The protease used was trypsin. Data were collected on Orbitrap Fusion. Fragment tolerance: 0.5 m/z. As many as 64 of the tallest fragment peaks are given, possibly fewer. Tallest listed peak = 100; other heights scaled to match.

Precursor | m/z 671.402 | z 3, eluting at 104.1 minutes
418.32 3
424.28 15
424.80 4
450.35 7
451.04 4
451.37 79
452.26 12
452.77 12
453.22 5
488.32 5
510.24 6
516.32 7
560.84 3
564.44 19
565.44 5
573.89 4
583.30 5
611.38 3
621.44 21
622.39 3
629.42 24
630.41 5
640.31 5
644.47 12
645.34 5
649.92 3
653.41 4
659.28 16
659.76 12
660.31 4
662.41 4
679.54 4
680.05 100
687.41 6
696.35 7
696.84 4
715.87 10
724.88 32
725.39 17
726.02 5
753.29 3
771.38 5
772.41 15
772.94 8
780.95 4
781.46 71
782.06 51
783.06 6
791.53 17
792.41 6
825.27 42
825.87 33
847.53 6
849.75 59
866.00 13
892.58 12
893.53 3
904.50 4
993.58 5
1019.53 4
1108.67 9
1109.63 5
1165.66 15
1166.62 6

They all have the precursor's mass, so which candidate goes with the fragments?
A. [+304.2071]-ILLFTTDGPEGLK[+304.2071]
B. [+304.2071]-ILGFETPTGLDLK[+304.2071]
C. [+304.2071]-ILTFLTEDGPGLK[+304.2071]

Best fit: A
Matched b and y ions: 18 for A, 7 for B and 9 for C.

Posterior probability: 99%
Labelled peaks: 418.32 -> b1; 424.28 -> y5^2; 451.37 -> y1; 452.26 -> y1+i; 452.77 -> y6^2; 510.24 -> y7^2; 560.84 -> y8^2; 564.44 -> y2; 565.44 -> y2+i; 583.30 -> b8^2; 611.38 -> y9^2; 621.44 -> y3; 622.39 -> y3+i; 644.47 -> b3; 645.34 -> b3+i; 696.35 -> b10^2; 715.87 -> b11-H2O^2; 724.88 -> b11^2; 772.41 -> b12-H2O^2; 781.46 -> b12^2; 791.53 -> b4; 792.41 -> b4+i; 847.53 -> y5; 892.58 -> b5; 893.53 -> b5+i; 904.50 -> y6; 993.58 -> b6; 1019.53 -> y7; 1108.67 -> b7; 1109.63 -> b7+i; 1165.66 -> b8; 1166.62 -> b8+i